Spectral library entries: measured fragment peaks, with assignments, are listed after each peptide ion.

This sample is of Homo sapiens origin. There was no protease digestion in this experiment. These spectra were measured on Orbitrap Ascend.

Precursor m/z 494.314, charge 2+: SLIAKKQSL
110.071=2;120.081=1;129.102=10;132.102=1 [y1];136.076=3
141.066=2;143.082=2;159.076=4;161.092=2;173.129=34 [a2]
181.060=2;183.113=2 [b2-H2O];184.073=2;187.072=3;191.085=1
199.180=2;200.140=3 [internal AK];201.124=9 [b2];216.098=6 [internal QS];219.135=2 [y2]
240.134=2;314.208=5 [b3];329.183=2 [y3-H2O];337.715=2 [y6++];385.250=3
394.285=1;428.767=2 [b8++];437.775=6;441.319=2 [internal IAKK];450.798=2 [y8++]
456.294=3 [internal AKKQ];475.288=5 [y4];476.227=3;485.312=2 [precursor-H2O++];485.733=1
543.328=2;545.305=2;567.219=2;569.378=3;603.383=7 [y5]
616.344=4;656.411=4 [y6-H2O];657.405=2;658.387=2;674.420=25 [y6]
685.362=2;700.347=4;703.374=23;713.397=2;727.453=1
728.374=1;751.490=2 [b7-H2O];761.423=2;769.349=2;769.498=4 [b7]
771.472=2;784.432=1;785.294=3;787.504=53 [y7];802.443=10
826.481=2;856.327=2;857.417=2;987.621=100 [precursor]
Probability: 99%

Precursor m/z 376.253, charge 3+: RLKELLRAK
120.081=4;129.102=31 [y1-H2O];130.087=5 [y1-NH3];157.108=5;173.093=3
183.150=3;185.165=4;242.198=9 [a2];246.158=5;250.172=5
253.166=6 [b2-NH3];255.164=7 [b4-H2O++];258.187=4;270.192=16 [b2];287.220=8
300.713=8 [y5++];304.204=3;307.215=4;332.276=3;333.554=11
356.231=4 [y6-H2O++];356.733=5;358.069=8;359.217=4;359.242=4
360.068=3;370.250=3 [precursor-H2O+++];370.911=3;374.253=7 [y3];381.262=4 [b3-NH3]
398.287=19 [b3];442.703=3;449.273=3;449.335=9;455.307=3 [b7++]
464.786=4;469.325=5 [y4-H2O];470.309=7 [y4-NH3];472.324=5;487.336=31 [y4]
491.318=5;499.336=5 [a4];513.279=6;514.825=4;515.369=4
527.331=24 [b4];570.526=3;583.398=4 [y5-NH3];600.420=29 [y5];612.350=5
612.420=15 [a5];635.360=3;640.414=10 [b5];679.361=4;712.449=4
729.464=9 [y6];914.554=21;941.224=3;980.642=10 [b8];998.649=33
1007.507=3;1027.637=68;1109.715=13;1126.741=100 [precursor]
Probability: 99%

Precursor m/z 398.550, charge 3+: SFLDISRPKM
118.123=4;120.081=31 [Imm-F];123.080=1;125.060=1;129.102=2
132.102=1;133.032=3;133.086=5;150.059=3 [y1];162.092=8
183.113=9 [internal IS-H2O];187.097=6;201.124=20 [internal IS];207.113=100 [a2];211.095=1
226.155=5 [internal PK];227.059=2;227.115=3;229.118=9 [internal LD];233.165=8
235.108=3 [b2];244.141=2 [internal SR];257.175=4;258.116=4;275.149=1
278.154=1 [y2];287.154=6;306.055=2;317.139=1;345.134=1
345.170=2;357.225=2 [internal ISR];363.145=2;363.204=1;375.206=4 [y3]
376.187=2 [internal FLD];380.208=1;380.238=1;392.709=1;452.244=2
469.289=8 [internal SRPK];472.252=4 [internal DISR];487.298=2;531.307=4 [y4];582.373=8
585.336=3;600.328=1 [y5-H2O];600.384=3;601.315=2 [y5-NH3];618.340=46 [y5]
697.400=10;713.410=1 [y6-H2O];714.395=2 [y6-NH3];715.408=5;725.352=2
731.424=59 [y6];810.487=6;828.430=1;829.426=3 [y7-NH3];846.451=79 [y7]
931.476=3;941.524=2 [y8-H2O];959.536=26 [y8];1034.523=3
Probability: 99%